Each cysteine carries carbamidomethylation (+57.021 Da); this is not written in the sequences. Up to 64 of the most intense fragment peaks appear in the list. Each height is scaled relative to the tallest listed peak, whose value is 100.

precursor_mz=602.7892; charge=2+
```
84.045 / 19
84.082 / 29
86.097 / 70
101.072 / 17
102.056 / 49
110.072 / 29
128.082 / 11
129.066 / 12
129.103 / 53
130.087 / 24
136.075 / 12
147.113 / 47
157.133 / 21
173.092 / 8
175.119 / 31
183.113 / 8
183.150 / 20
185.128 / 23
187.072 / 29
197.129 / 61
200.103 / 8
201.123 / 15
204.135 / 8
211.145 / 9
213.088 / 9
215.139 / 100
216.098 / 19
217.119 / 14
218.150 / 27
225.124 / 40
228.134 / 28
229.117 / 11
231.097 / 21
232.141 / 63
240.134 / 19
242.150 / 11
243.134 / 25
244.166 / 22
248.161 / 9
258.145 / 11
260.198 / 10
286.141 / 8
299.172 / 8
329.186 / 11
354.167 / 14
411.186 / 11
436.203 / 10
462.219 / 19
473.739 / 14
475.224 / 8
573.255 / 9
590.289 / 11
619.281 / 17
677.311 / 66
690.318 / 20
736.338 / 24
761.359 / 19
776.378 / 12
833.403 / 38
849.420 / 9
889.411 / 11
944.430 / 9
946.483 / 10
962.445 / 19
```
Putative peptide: ELEGVSQDEAK
Est. probability: 99%
Modified residues: none
Elemental formula: C49H81N13O22
Monoisotopic mass: 1203.5619 Da
Intensity explained: 55%
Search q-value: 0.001
Source protein: Acyl-CoA-binding protein homolog 3 (acbp-3, Q20507)
Taxon: Caenorhabditis elegans
Neutral mass: 1203.564 Da
Stretches of unproven order: E1-L2, S6-Q7, D8-E9
Annotation:
ion	m/z
a2	215.14
immonium L/I	86.10
y6	677.31
y1-H2O	129.10
a1	102.06
y1	147.11
b2-H2O	225.12
y8	833.40
internal EG	187.07
immonium K-NH3	84.08
y2	218.15
b2	243.13
y1-NH3	130.09
immonium E-H2O	84.05
y4	462.22
internal SQ	216.10
y9	962.45
immonium Q	101.07
y2-NH3	201.12
b3-H2O	354.17
y7	776.38
b4-H2O	411.19
y3-H2O	329.19
y9-H2O	944.43
y5-NH3	573.26
internal EGV	286.14

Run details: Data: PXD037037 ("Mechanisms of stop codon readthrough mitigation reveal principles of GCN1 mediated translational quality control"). The study covers Caenorhabditis elegans and Homo sapiens. Digestion was done with trypsin. Fragmentation by HCD; spectra measured on Q Exactive HF.